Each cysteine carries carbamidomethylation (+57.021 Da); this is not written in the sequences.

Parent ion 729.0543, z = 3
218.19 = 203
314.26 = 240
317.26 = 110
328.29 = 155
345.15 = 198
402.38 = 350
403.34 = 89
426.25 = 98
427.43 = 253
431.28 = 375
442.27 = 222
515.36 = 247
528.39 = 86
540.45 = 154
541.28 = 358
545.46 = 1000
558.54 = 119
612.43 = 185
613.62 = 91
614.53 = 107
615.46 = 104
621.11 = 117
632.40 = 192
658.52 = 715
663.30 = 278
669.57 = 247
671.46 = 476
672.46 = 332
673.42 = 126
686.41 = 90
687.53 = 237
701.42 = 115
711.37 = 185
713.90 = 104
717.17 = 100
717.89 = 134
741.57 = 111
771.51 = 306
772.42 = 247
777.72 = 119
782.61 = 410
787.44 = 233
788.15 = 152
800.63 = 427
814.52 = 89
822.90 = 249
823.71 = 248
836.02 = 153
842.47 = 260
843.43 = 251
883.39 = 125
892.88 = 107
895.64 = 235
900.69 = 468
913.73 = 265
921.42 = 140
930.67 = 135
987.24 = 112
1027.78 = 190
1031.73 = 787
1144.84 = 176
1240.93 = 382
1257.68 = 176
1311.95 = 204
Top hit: [+43.0058]-AVLDVAETGTEAAAATGVIGGIR, 90%
PTMs: carbamylation on the N-terminus | Matched intensity: 22% | Bonds covered: 9 of 22 | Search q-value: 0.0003 | Taxon: Mus musculus
Ions assigned: 671.46 -> y(7) | 541.28 -> b(5) | 402.38 -> y(4) | 842.47 -> b(8) | 822.90 -> y(18)++ | 515.36 -> y(5) | 787.44 -> y(17)++ | 442.27 -> b(4) | 345.15 -> y(3) | 612.43 -> b(6) | 836.02 -> b(18)++ | 614.53 -> y(6) | 613.62 -> b(6) isotope | 403.34 -> y(4) isotope

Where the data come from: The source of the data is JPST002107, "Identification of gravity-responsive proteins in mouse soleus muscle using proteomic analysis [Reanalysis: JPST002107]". The sample originates from Mus musculus. Enzyme: trypsin. The spectra were recorded on LTQ Orbitrap Elite. The fragment scans are low resolution (about ±0.5 m/z).